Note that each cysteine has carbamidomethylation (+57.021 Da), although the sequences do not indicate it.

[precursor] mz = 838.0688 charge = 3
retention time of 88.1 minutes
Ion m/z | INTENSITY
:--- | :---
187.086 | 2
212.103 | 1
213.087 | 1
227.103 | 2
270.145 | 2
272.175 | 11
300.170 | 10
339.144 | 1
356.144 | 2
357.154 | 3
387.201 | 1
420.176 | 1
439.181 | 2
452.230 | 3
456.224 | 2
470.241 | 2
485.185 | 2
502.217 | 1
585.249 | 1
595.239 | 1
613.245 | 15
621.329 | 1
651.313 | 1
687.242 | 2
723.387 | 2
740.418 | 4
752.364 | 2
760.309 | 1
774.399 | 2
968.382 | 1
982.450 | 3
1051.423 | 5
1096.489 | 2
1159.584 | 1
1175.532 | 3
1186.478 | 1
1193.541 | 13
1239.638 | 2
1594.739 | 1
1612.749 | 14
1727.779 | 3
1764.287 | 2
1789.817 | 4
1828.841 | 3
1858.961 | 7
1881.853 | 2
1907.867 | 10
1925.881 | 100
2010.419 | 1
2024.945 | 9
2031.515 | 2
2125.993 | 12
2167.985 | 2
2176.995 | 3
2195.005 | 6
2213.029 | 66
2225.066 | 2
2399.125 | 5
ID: IWSTVPTDEEDEIQEPTNRPR
Confidence in the match: high, 99%
Calculated monoisotopic mass: 2511.1878 Da; Precursor error: -1.3 ppm; Explained intensity: 72%; Bonds covered: 11 of 20; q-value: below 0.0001; Source protein: Ribosome biogenesis protein WDR12 (Wdr12, P61480); Residues: 215-235; Neutral mass: 2511.185 Da; Residues the ladder does not order: E9-D11, E12-E15, P16-R19, P20-R21
Fragment assignments:
227.103	internal EP
272.175	y_2
300.170	b_2
387.201	b_3
470.241	b_4-H2O
687.242	internal PTDEED
723.387	y_6-NH3
740.418	y_6
1239.638	y_10
1594.739	y_13-H2O
1612.749	y_13
1727.779	y_14
1828.841	y_15
1907.867	y_16-H2O
1925.881	y_16
2024.945	y_17
2125.993	y_18
2195.005	y_19-H2O
2213.029	y_19
2399.125	y_20

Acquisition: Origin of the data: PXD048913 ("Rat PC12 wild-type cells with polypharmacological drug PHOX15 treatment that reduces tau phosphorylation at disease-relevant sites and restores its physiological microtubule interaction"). The sample under study is from Rattus norvegicus. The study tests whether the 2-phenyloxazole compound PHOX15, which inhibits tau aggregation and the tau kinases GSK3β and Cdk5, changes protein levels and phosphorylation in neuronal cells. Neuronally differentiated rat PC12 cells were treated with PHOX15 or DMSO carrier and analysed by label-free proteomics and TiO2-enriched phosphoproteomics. Proteolysis: trypsin. Spectra were acquired on Q Exactive.